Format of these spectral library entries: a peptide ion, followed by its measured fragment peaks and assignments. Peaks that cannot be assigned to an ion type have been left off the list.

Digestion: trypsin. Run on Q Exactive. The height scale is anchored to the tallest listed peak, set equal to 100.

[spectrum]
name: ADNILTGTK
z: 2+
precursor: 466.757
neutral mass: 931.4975
mass	Int.	ion
74.061	21.2	imm. T
84.081	26.2	imm. K-17
86.097	100.0	imm. L/I
87.056	32.2	imm. N
88.039	8.3	imm. D
129.103	32.8	y1-18
130.086	14.5	y1-17
147.113	21.4	y1
159.077	34.1	a2
187.072	38.5	b2
199.180	16.0	IL-28 internal
227.176	6.5	IL internal
230.077	5.3	DN internal
248.161	5.6	y2
301.115	21.2	b3
305.182	24.7	y3
406.229	21.1	y4
519.313	51.1	y5
632.396	6.8	y6
746.436	19.7	y7
Posterior probability: 99%

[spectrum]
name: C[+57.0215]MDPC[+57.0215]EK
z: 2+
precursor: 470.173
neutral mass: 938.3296
mass	Int.	ion
70.066	16.8	imm. P
84.081	16.5	imm. K-17
104.053	5.0	imm. M
129.103	25.3	y1-18
130.086	7.8	y1-17
133.043	68.4	a1
147.113	21.9	y1
258.091	16.9	PC[+57.0215] internal
258.145	8.0	y2-18
264.083	38.1	a2
276.157	5.9	y2
290.081	4.6	C[+57.0215]E internal
292.078	14.2	b2
387.132	13.6	PC[+57.0215]E internal
407.105	17.5	b3
436.182	5.3	y3
533.240	100.0	y4
648.268	42.0	y5
779.306	5.4	y6
Posterior probability: 99%